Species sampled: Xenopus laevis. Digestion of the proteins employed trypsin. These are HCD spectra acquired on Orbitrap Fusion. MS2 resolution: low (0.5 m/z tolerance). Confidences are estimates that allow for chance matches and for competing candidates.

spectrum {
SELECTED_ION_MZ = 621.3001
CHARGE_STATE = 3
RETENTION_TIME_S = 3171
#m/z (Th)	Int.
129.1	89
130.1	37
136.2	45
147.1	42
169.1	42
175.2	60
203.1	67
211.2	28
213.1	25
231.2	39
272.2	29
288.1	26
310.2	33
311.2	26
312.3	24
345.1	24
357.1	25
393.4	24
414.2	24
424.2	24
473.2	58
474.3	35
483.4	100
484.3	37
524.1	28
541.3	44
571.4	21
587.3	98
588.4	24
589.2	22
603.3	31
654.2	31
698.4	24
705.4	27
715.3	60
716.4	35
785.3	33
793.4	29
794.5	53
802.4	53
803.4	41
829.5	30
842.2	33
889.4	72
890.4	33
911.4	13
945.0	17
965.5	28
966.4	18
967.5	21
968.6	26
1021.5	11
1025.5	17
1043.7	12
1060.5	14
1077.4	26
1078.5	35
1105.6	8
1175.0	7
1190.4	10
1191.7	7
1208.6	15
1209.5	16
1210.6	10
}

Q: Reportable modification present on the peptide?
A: Nope.

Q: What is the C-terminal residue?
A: The residue is arginine (R).

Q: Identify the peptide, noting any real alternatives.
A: TENPVLMGMSSQNGQLR (prob. 99%)

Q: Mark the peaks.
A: 175.2 [y1+]; 203.1 [a2+]; 213.1 [b2-H2O+]; 231.2 [b2+]; 288.1 [y2+]; 345.1 [b3+]; 414.2 [a4+]; 424.2 [b4-H2O+]; 473.2 [y4+]; 524.1 [b5-NH3+]; 541.3 [b5+]; 587.3 [y5+]; 588.4 [y5+ iso1]; 654.2 [b6+]; 698.4 [y6-NH3+]; 715.3 [y6+]; 716.4 [y6+ iso1]; 785.3 [b7+]; 802.4 [y7+]; 889.4 [y8+]; 890.4 [y8+ iso1]; 1060.5 [b10+]; 1077.4 [y10+]; 1208.6 [y11+]